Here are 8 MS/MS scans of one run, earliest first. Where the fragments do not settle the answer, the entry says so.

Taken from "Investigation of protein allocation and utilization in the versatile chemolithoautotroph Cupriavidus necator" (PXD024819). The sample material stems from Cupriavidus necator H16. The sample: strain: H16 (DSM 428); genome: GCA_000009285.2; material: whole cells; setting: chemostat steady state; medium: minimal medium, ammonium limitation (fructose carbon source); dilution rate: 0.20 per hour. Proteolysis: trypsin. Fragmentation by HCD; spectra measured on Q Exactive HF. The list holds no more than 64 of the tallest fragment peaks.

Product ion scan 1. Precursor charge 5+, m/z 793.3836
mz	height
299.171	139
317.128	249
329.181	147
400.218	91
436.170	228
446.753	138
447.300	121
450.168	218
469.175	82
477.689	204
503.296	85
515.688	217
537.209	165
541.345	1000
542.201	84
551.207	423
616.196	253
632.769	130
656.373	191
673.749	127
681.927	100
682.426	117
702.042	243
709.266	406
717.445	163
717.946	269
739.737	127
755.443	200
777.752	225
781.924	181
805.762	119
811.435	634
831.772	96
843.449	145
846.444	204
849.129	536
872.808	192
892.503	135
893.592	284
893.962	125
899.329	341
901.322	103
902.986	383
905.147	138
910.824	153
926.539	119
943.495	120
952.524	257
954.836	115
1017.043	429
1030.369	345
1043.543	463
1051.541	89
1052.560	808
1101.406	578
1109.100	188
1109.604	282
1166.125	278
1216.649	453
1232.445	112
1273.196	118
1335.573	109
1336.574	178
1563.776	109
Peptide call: SC(cam)AHC(cam)PWMAMNALTNLAEVLETGRNEIHVDPVIGR at M+1 (very strong, 99%)
Modifications: carbamidomethylation on C2 and carbamidomethylation on C5
Elemental formula: C168H269N51O52S4
Share of listed intensity explained: 74%
Bond coverage: 21 of 34
Species: Cupriavidus necator
Identified fragments: 299.171 (internal NAL); 317.128 (internal AMN); 329.181 (internal LTN); 400.218 (internal NALT); 446.753 (y8++); 450.168 (b7++); 503.296 (y9++); 515.688 (b8++); 541.345 (y5+); 542.201 (b9-H2O++); 551.207 (b9++); 616.196 (b5+); 656.373 (y6+); 673.749 (b11++); 702.042 (y19+++); 709.266 (b12++); 739.737 (y20+++); 755.443 (y7+); 777.752 (y21+++); 781.924 (y14++); 811.435 (y22+++); 846.444 (y15++); 849.129 (y23+++); 872.808 (y24+++); 892.503 (y8+); 899.329 (b7+); 902.986 (y16++); 910.824 (y25+++); 952.524 (y17++); 1017.043 (y18++); 1030.369 (b8+); 1052.560 (y19++); 1101.406 (b9+); 1109.100 (y20++); 1109.604 (y20++ M+1); 1166.125 (y21++); 1216.649 (y22++); 1232.445 (b10+); 1273.196 (y23++)

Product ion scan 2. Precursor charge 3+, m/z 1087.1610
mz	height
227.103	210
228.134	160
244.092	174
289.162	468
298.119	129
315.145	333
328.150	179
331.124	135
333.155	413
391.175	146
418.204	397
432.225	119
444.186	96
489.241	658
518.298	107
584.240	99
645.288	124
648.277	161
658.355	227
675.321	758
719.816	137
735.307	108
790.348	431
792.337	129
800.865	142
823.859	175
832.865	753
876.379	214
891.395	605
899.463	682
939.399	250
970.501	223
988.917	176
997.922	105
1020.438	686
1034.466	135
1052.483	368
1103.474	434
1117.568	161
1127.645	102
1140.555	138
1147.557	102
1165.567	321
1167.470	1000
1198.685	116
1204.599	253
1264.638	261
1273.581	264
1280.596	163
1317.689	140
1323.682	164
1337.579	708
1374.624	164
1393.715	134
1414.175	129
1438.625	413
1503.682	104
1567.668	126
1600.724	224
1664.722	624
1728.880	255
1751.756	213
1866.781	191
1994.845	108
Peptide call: GFWQESGFLLVQDSPETGIM(ox)ETDWAENR at M+1 (very strong, 99%)
Modifications: oxidation on M20
Elemental formula: C144H208N36O49S
Share of listed intensity explained: 78%
Bond coverage: 22 of 27
Species: Cupriavidus necator
Identified fragments: 227.103 (internal PE); 228.134 (internal VQ); 244.092 (internal QD); 289.162 (y2+); 315.145 (internal WQ); 328.150 (internal PET); 331.124 (internal QDS); 391.175 (b3+); 418.204 (y3+); 444.186 (internal WQE); 489.241 (y4+); 584.240 (y9++); 645.288 (internal PETGIM(ox)); 648.277 (b5+); 675.321 (y5+); 719.816 (y12++); 735.307 (b6+); 790.348 (y6+); 792.337 (b7+); 800.865 (y14-CH4SO++); 823.859 (y14-H2O++); 832.865 (y14++); 876.379 (y15++); 891.395 (y7+); 939.399 (b8+); 988.917 (y17-H2O++); 997.922 (y17++); 1020.438 (y8+); 1034.466 (b9-H2O+); 1052.483 (b9+); 1103.474 (y9-CH4SO+); 1147.557 (b10-H2O+); 1165.567 (b10+); 1167.470 (y9+); 1264.638 (b11+); 1273.581 (y11-CH4SO+); 1337.579 (y11+); 1374.624 (y12-CH4SO+); 1438.625 (y12+); 1567.668 (y13+); 1600.724 (y14-CH4SO+); 1664.722 (y14+); 1751.756 (y15+); 1866.781 (y16+); 1994.845 (y17+)

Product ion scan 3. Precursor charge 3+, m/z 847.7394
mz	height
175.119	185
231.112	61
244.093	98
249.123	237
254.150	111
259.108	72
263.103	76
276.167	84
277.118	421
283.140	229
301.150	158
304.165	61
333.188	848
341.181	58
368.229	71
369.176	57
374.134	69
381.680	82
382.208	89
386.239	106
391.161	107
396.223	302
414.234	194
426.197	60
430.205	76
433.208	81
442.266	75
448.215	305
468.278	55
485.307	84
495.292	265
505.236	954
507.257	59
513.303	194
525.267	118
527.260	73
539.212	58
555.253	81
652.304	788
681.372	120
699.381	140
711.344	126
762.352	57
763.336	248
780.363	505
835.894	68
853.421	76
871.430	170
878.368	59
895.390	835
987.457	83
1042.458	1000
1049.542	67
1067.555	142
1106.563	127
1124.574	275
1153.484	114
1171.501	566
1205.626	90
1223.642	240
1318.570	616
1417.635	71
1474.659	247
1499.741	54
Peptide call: AAGTIVWN(deam)GPVGVFEFDQFGN(deam)GTR (strong, 95%)
Modifications: deamidation on N8 and deamidation on N21
Elemental formula: C116H165N29O36
Share of listed intensity explained: 92%
Bond coverage: 18 of 23
Identified fragments: 175.119 (y1+); 244.093 (internal DQ); 249.123 (internal FE-CO); 254.150 (internal GPV); 259.108 (internal FE-H2O); 263.103 (internal FD); 276.167 (y2+); 277.118 (internal FE); 283.140 (b4-H2O+); 301.150 (b4+); 304.165 (internal GVF); 333.188 (y3+); 369.176 (internal N(deam)GPV); 381.680 (y7-H2O++); 386.239 (a5+); 391.161 (internal FDQ); 396.223 (b5-H2O+); 414.234 (b5+); 430.205 (y4-H2O+); 433.208 (internal GVFE); 448.215 (y4+); 485.307 (a6+); 495.292 (b6-H2O+); 505.236 (y5+); 513.303 (b6+); 539.212 (internal FEFD); 652.304 (y6+); 681.372 (b7-H2O+); 699.381 (b7+); 762.352 (y7-H2O+); 763.336 (y7-NH3+); 780.363 (y7+); 835.894 (y15++); 853.421 (b9-H2O+); 871.430 (b9+); 878.368 (y8-NH3+); 895.390 (y8+); 1042.458 (y9+); 1049.542 (b11-H2O+); 1067.555 (b11+); 1106.563 (b12-H2O+); 1124.574 (b12+); 1153.484 (y10-H2O+); 1171.501 (y10+); 1205.626 (b13-H2O+); 1223.642 (b13+); 1318.570 (y11+); 1417.635 (y12+); 1474.659 (y13+); 1499.741 (b15+)

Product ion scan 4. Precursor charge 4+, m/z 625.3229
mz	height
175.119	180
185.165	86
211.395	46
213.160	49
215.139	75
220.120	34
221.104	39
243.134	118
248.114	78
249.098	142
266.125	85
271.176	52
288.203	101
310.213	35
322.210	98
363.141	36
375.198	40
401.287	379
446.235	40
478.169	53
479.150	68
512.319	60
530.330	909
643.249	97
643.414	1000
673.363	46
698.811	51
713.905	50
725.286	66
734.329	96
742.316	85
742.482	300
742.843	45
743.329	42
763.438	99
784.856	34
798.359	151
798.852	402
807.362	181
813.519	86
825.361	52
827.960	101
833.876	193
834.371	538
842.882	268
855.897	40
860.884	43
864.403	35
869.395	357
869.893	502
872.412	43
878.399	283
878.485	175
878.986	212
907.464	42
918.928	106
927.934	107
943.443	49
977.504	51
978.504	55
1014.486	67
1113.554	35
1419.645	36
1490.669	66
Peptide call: QHN(deam)DFVTEVDRAAEAAVIEILR at M+1 (strong, 90%)
Modifications: deamidation on N3
Elemental formula: C108H173N31O37
Share of listed intensity explained: 90%
Bond coverage: 15 of 21
Species: Cupriavidus necator
Identified fragments: 175.119 (y1+); 185.165 (internal VI-CO); 213.160 (internal VI); 215.139 (internal IE-CO); 243.134 (internal IE); 248.114 (b2-H2O+); 249.098 (b2-NH3+); 266.125 (b2+); 271.176 (y2-NH3+); 288.203 (y2+); 322.210 (y5++); 363.141 (b3-H2O+); 401.287 (y3+); 478.169 (b4-H2O+); 479.150 (b4-NH3+); 512.319 (y4-H2O+); 530.330 (y4+); 643.249 (b5+); 643.414 (y5+); 698.811 (b12-NH3++); 713.905 (y13++); 725.286 (b6-NH3+); 734.329 (b13-NH3++); 742.316 (b6+); 742.482 (y6+); 742.843 (b13++); 763.438 (y14++); 798.359 (b14-H2O++); 798.852 (b14-NH3++); 807.362 (b14++); 813.519 (y7+); 825.361 (b7-H2O+); 827.960 (y15++); 833.876 (b15-H2O++); 834.371 (b15-NH3++); 842.882 (b15++); 869.395 (b16-H2O++); 869.893 (b16-NH3++); 878.399 (b16++); 878.485 (y16++); 878.986 (y16++ M+1); 918.928 (b17-H2O++); 927.934 (b17++)

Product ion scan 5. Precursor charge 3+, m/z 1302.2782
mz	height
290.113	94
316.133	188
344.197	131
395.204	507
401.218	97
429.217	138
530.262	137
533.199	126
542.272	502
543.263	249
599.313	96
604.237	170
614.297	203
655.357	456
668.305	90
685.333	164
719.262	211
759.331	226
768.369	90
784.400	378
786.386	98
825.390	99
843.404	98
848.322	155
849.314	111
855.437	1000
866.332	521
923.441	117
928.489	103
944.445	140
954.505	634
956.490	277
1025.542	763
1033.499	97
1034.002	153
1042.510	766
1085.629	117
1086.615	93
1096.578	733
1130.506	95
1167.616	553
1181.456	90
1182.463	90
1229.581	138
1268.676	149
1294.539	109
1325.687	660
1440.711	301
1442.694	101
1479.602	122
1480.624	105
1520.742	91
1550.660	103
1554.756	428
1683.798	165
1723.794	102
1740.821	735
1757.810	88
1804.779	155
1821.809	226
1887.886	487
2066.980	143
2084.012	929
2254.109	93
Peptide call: AW(diox)DQADFPAM(ox)LNAATGLPVFGENDGTAAAVAELFYGR (strong, 85%)
Modifications: dioxidation on W2 and oxidation on M10
Elemental formula: C174H254N44O57S
Share of listed intensity explained: 84%
Bond coverage: 25 of 36
Species: Cupriavidus necator
Identified fragments: 290.113 (b2+); 316.133 (internal PAM(ox)); 344.197 (internal PVF); 395.204 (y3+); 401.218 (internal PVFG); 429.217 (internal PAM(ox)L); 530.262 (internal PVFGE); 533.199 (b4+); 542.272 (y4+); 543.263 (internal PAM(ox)LN); 604.237 (b5+); 614.297 (internal PAM(ox)LNA); 655.357 (y5+); 719.262 (b6+); 784.400 (y6+); 848.322 (b7-H2O+); 855.437 (y7+); 866.332 (b7+); 944.445 (y18++); 954.505 (y8+); 1025.542 (y9+); 1033.499 (y20-H2O++); 1034.002 (y20-NH3++); 1042.510 (y20++); 1096.578 (y10+); 1167.616 (y11+); 1181.456 (b10+); 1182.463 (b10+ M+1); 1294.539 (b11+); 1325.687 (y13+); 1440.711 (y14+); 1550.660 (b14+); 1554.756 (y15+); 1683.798 (y16+); 1723.794 (y17-NH3+); 1740.821 (y17+); 1757.810 (b17-CH4SO+); 1804.779 (b17-NH3+); 1821.809 (b17+); 1887.886 (y18+); 2066.980 (y20-NH3+); 2084.012 (y20+); 2254.109 (y22+)

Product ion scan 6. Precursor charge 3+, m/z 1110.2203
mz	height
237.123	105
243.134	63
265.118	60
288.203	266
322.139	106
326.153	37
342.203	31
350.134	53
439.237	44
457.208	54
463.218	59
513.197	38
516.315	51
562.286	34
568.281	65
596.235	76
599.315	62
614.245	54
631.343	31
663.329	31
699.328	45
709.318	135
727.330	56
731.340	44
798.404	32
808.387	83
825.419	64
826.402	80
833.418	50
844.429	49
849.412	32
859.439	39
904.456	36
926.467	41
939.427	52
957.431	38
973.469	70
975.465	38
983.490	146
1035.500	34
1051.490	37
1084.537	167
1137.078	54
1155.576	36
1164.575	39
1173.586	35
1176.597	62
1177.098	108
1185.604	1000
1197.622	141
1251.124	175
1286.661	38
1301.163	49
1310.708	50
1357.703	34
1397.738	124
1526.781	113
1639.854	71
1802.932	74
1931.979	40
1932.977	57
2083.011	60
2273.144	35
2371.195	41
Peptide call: TYGYELVMPPMLEYLESLLTGTGHDLDLR at M+2 (very strong, 99%)
Modifications: none
Elemental formula: C150H232N34O47S2
Share of listed intensity explained: 83%
Bond coverage: 21 of 28
Species: Cupriavidus necator
Identified fragments: 237.123 (a2+); 243.134 (internal EL); 265.118 (b2+); 288.203 (y2+); 322.139 (b3+); 326.153 (internal MPP); 342.203 (internal ELV); 350.134 (internal GYE); 439.237 (internal PPML); 463.218 (internal GYEL); 513.197 (internal YGYE); 516.315 (y4+); 568.281 (internal PPMLE); 596.235 (b5-H2O+); 599.315 (y11++); 614.245 (b5+); 631.343 (y5+); 709.318 (b6-H2O+); 727.330 (b6+); 731.340 (internal PPMLEY); 798.404 (a7+); 808.387 (b7-H2O+); 825.419 (y7+); 826.402 (b7+); 926.467 (y8+); 939.427 (b8-H2O+); 957.431 (b8+); 983.490 (y9+); 1084.537 (y10+); 1137.078 (y20++); 1176.597 (y21-H2O++); 1177.098 (y21-NH3++); 1185.604 (y21++); 1197.622 (y11+); 1251.124 (y22++); 1310.708 (y12+); 1397.738 (y13+); 1526.781 (y14+); 1639.854 (y15+); 1802.932 (y16+); 1931.979 (y17+); 1932.977 (y17+ M+1); 2273.144 (y20+)

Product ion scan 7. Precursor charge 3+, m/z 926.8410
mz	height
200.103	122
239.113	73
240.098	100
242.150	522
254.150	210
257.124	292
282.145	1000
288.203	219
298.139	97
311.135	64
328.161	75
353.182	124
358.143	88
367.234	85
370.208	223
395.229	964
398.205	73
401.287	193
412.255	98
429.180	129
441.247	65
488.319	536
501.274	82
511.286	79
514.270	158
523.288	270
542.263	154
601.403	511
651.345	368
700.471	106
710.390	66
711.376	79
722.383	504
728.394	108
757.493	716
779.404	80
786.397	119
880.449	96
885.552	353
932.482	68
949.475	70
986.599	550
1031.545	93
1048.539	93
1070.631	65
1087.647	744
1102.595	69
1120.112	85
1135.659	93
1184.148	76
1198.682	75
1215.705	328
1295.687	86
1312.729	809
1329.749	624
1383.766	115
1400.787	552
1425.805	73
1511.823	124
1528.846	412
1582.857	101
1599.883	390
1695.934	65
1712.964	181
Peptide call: AN(-nh3)ILQQAGTSVLAQANQTTQGVLSLLR (moderate, 70%)
Identified fragments: 200.103 (internal QA); 242.150 (internal LQ); 254.150 (a3+); 257.124 (internal QQ); 282.145 (b3+); 288.203 (y2+); 328.161 (internal QQA); 367.234 (a4+); 370.208 (internal LQQ); 395.229 (b4+); 401.287 (y3+); 412.255 (internal VLAQ); 441.247 (internal LQQA); 488.319 (y4+); 523.288 (b5+); 601.403 (y5+); 651.345 (b6+); 700.471 (y6+); 722.383 (b7+); 757.493 (y7+); 779.404 (b8+); 880.449 (b9+); 885.552 (y8+); 949.475 (b10-H2O+); 986.599 (y9+); 1048.539 (b11-H2O+); 1087.647 (y10+); 1120.112 (y22-NH3++); 1198.682 (y11-NH3+); 1215.705 (y11+); 1312.729 (y12-NH3+); 1329.749 (y12+); 1383.766 (y13-NH3+); 1400.787 (y13+); 1511.823 (y14-NH3+); 1528.846 (y14+); 1582.857 (y15-NH3+); 1599.883 (y15+); 1695.934 (y16-NH3+); 1712.964 (y16+)

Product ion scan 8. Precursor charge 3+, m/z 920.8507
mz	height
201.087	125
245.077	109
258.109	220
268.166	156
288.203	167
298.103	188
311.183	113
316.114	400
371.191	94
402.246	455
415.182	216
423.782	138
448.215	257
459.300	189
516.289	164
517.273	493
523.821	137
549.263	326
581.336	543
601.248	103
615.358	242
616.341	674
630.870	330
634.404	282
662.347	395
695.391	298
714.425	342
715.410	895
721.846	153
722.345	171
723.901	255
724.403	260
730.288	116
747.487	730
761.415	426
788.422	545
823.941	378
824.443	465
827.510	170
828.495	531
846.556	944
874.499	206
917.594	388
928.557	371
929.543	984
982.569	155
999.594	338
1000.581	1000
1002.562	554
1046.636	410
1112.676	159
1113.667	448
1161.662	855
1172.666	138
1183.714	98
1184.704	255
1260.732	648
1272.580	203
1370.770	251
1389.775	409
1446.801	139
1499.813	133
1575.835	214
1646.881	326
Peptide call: LEPYLLATAARNPHVADVLVEIAQR at M+1 (very weak, 30%)
Identified fragments: 616.341 (b5+); 715.410 (y6+); 723.901 (y13++); 724.403 (y13++ M+1); 823.941 (b15++); 824.443 (b15++ M+1); 828.495 (y7+); 1446.801 (y13+); 1646.881 (b15+)